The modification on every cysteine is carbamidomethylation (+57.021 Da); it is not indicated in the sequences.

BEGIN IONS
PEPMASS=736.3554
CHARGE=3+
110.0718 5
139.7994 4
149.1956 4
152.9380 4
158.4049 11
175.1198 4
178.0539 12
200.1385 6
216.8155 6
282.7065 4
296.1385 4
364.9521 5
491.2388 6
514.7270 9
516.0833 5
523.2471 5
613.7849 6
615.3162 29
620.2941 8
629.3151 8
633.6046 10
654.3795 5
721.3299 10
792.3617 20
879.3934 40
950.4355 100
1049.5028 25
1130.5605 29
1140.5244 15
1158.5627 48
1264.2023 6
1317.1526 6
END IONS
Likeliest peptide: TGHTDKAGYNLVASATEGQMR - confident, 99%
Modified residues: none
Molecular formula: C91H147N29O33S
Monoisotopic mass: 2206.0437 Da
Mass error: +0.3 ppm
Cleavages seen: 10 of 20
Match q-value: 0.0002
Protein match: D-alanyl-D-alanine carboxypeptidase DacA (dacA, P0AEB4)
Neutral mass: 2206.044 Da
Order not shown by the fragments: T1-H3, T4-N10, G18-M20
Peak annotations: {"175.1198": "y1", "491.2388": "y4", "620.2941": "y5", "721.3299": "y6", "792.3617": "y7", "879.3934": "y8", "950.4355": "y9", "1049.5028": "y10", "296.1385": "b3", "523.2471": "b10^2+", "1158.5627": "b11", "629.3151": "b12^2+", "514.7270": "b10-NH3^2+", "1140.5244": "b11-H2O", "1130.5605": "a11", "200.1385": "int(KA)", "110.0718": "immonium H"}

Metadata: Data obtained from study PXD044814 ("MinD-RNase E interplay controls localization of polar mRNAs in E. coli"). The sample comes from Escherichia coli. Conditions of this sample: strain: chi1488 (minicell-producing); material: minicells (cell poles); extract: anti-GFP pull-down of MS2-GFP-bound RNA, on-bead tryptic digest. Proteins were digested with trypsin. Source instrument: Q Exactive Plus. The software merged each recognised isotope cluster into one peak at charge 1.